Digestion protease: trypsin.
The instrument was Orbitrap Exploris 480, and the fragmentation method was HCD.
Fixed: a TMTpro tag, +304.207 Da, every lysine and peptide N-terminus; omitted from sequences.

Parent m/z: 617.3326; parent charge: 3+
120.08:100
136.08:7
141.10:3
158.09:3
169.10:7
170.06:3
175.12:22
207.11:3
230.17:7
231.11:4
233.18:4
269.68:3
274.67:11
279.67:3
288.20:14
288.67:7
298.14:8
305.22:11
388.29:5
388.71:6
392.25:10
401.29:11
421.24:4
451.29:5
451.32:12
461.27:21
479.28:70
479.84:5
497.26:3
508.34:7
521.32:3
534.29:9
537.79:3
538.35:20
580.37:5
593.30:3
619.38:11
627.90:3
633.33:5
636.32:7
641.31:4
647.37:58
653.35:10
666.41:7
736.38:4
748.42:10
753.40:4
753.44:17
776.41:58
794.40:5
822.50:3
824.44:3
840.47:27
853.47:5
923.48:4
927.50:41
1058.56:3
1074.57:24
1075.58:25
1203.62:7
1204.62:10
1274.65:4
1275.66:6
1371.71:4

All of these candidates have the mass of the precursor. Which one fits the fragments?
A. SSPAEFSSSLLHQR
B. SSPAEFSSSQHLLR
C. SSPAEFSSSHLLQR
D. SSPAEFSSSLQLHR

SSPAEFSSSQHLLR, candidate B. Matched ions (b and y): 15 for A, 19 for B, 15 for C and 15 for D.

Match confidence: 99%
Matched peaks:
ion	m/z
imm. F	120.08
internal PA-CO	141.10
y1-NH3	158.09
internal PA	169.10
y1	175.12
y4++	269.68
y2	288.20
internal PAE	298.14
intact tag	305.22
b1	392.25
y3	401.29
a2	451.29
b2-H2O	461.27
b2	479.28
y4-NH3	521.32
y9++	537.79
y4	538.35
y10-H2O++	593.30
a4	619.38
b4	647.37
y5	666.41
a5	748.42
y6	753.44
b5	776.41
y7	840.47
b6	923.48
y8	927.50
y9	1074.57
y9 iso1	1075.58
y10	1203.62
y10 iso1	1204.62
y11	1274.65
y12	1371.71